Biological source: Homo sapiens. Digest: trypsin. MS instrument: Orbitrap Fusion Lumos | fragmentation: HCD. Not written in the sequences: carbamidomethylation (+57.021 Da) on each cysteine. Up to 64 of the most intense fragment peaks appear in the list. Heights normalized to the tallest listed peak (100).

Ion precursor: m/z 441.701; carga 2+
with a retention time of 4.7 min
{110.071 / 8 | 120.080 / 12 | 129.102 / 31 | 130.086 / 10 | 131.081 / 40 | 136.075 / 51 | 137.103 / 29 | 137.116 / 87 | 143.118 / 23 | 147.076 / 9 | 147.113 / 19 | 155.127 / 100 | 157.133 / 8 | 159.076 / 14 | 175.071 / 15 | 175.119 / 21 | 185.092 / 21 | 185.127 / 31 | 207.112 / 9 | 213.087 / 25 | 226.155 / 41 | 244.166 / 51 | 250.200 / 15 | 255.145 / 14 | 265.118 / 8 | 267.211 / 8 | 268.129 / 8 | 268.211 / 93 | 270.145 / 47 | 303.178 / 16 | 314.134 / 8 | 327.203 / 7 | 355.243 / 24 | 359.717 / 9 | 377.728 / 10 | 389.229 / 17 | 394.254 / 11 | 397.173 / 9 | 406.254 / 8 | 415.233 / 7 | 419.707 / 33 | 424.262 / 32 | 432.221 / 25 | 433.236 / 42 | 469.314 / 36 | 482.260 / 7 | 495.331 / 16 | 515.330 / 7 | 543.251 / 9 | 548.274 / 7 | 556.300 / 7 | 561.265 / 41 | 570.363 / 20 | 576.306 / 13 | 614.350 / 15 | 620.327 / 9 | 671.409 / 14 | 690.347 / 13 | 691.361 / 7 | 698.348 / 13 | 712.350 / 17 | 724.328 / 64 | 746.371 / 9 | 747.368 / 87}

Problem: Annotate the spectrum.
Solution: 175.119 [y1]; 303.178 [y2]; 432.221 [y3]; 561.265 [y4]; 724.328 [y5]; 159.076 [b2]; 543.251 [y4-H2O]; 131.081 [a2]; 136.075 [imm(Y)]

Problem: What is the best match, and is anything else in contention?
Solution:
  SAYEEQR	confident, 99%